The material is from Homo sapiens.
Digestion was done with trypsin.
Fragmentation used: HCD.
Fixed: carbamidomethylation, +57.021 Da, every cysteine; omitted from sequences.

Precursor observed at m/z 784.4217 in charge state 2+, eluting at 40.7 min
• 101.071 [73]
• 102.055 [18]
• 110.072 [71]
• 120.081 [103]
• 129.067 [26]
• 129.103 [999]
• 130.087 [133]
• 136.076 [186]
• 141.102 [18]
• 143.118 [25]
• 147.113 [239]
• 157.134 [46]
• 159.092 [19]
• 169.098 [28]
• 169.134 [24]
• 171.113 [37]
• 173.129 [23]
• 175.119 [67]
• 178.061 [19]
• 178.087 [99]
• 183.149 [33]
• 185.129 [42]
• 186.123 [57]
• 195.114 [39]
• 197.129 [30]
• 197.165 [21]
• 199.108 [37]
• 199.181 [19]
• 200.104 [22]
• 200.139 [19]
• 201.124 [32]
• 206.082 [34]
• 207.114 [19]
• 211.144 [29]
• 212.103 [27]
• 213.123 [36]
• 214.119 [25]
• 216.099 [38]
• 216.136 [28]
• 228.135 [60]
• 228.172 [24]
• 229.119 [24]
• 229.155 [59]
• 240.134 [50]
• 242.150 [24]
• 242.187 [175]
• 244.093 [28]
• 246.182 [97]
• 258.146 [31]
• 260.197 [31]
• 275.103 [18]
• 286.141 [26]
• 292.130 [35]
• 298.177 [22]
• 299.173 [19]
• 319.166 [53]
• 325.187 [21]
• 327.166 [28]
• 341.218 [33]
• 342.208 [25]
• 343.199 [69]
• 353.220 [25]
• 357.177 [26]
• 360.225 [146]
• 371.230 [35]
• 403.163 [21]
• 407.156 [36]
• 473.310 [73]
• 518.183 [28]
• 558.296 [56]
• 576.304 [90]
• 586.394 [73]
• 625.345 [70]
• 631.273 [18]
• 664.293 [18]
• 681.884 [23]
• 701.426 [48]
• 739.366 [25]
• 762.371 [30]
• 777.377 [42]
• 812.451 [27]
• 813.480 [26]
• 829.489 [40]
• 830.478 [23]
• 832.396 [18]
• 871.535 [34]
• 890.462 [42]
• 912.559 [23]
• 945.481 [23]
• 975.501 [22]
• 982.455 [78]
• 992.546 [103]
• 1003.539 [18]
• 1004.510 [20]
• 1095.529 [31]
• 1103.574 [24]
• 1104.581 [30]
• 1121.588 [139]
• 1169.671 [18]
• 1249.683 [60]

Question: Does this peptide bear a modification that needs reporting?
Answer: Yes, the peptide has acetylation on the N-terminus.

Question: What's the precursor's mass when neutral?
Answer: 1566.829 Da, i.e. (m/z − 1.00728) × 2.

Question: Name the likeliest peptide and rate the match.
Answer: (+42.01)-YLKEYQDLLNVK 99%

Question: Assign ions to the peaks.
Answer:
* 101.071 = immonium Q
* 102.055 = immonium E
* 129.103 = y(1)-H2O
* 130.087 = y(1)-NH3
* 136.076 = immonium Y
* 147.113 = y(1)
* 178.087 = a(1)
* 206.082 = b(1)
* 228.172 = y(2)-H2O
* 229.155 = y(2)-NH3
* 246.182 = y(2)
* 319.166 = b(2)
* 341.218 = LLN internal
* 342.208 = y(6)-H2O 2+
* 343.199 = y(3)-NH3
* 353.220 = LKE-H2O internal
* 357.177 = QDL internal
* 360.225 = y(3)
* 371.230 = LKE internal
* 407.156 = YQD internal
* 473.310 = y(4)
* 558.296 = b(4)-H2O
* 576.304 = b(4)
* 586.394 = y(5)
* 625.345 = y(10) 2+
* 681.884 = y(11) 2+
* 701.426 = y(6)
* 739.366 = b(5)
* 812.451 = y(7)-NH3
* 982.455 = b(7)
* 992.546 = y(8)
* 1095.529 = b(8)
* 1103.574 = y(9)-H2O
* 1104.581 = y(9)-H2O M+1
* 1121.588 = y(9)
* 1249.683 = y(10)

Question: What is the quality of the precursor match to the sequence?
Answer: The error is -0.3 ppm, given a calculated m/z of 784.4220.

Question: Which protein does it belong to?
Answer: Neurofilament light polypeptide (NEFL, P07196), residues 368 to 379.

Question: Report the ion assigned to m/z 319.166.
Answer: The peak at m/z 319.166 belongs to b(2), i.e. the first 2 residues (YL), charge 1+.

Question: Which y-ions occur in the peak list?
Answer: y1, y2, y3, y4, y5, y6, y8, y9, y10 and y11.